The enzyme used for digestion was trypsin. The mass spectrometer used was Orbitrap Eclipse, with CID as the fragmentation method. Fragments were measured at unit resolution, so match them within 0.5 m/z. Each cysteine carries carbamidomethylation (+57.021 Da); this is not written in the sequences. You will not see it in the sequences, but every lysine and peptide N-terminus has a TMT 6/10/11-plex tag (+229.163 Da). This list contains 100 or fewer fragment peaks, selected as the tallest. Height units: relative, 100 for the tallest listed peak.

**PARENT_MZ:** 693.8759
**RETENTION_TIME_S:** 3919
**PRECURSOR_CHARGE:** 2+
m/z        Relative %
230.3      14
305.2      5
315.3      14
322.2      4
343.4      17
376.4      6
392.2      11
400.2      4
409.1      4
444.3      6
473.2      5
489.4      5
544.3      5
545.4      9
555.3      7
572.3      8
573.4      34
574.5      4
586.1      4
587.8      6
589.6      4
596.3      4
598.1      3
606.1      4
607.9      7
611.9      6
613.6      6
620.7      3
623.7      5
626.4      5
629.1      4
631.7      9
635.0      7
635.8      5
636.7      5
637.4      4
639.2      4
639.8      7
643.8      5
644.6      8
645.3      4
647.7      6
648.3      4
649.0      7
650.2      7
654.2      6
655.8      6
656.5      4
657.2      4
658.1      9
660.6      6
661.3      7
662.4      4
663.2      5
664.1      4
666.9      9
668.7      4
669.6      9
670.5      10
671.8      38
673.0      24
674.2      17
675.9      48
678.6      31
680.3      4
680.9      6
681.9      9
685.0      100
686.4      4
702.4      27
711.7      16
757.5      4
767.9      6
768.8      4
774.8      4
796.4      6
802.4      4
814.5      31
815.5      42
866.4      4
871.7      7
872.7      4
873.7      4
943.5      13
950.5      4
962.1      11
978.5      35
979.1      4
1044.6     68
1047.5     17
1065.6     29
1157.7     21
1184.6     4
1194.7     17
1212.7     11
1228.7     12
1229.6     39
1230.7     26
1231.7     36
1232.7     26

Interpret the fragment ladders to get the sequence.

The precursor, m/z 693.8759 with charge state 2+, has neutral mass 1385.737 Da.

Series: y; read from: C-terminus; start: water plus a proton (19.018):
y2 322.2: +303.2 = a gap that may be F + R, or M(+15.99) + R (this step gives no order)
y4 572.3: +250.1 = a gap that may be H + L/I, or S + Y (this step gives no order)
y6 814.5: +242.2 = a gap that may be E + L/I, or N + Q (this step gives no order)
y7 943.5: +129.0 = E
y8 1044.6: +101.1 = T
Going from the last y ion to the whole peptide (MH+): 342.1 = L/I with the terminal +229.16

Stepping through the b ions from the N-terminus, beginning from a proton (1.007):
b2 444.3: +443.3 = a gap that may be D + V, or L/I + T, after taking off the terminal +229.16 (this step gives no order)
b3 573.4: +129.1 = E
b4 702.4: +129.0 = E
b5 815.5: +113.1 = L/I
b6 978.5: +163.0 = Y
b7 1065.6: +87.1 = S
b8 1212.7: +147.1 = F
Spacing between the final b ion and MH+ minus water: 156.0 = R

Matched peptide: LTEELYSFR. Calculated mass: 1385.739 Da. The steps do not tell L from I, so the letters chosen there are not shown by the ladders.

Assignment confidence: 0.99
Fragment annotation: 305.2 y2-NH3, 315.3 a1, 322.2 y2, 343.4 b1 or y5^2, 392.2 y3-NH3, 444.3 b2, 545.4 a3, 572.3 y4, 573.4 b3, 574.5 b3 isotope, 685.0 p-H2O^2, 702.4 b4, 796.4 y6-H2O, 814.5 y6, 815.5 b5, 943.5 y7, 978.5 b6, 1044.6 y8, 1047.5 b7-H2O, 1065.6 b7, 1184.6 a8, 1194.7 b8-H2O, 1212.7 b8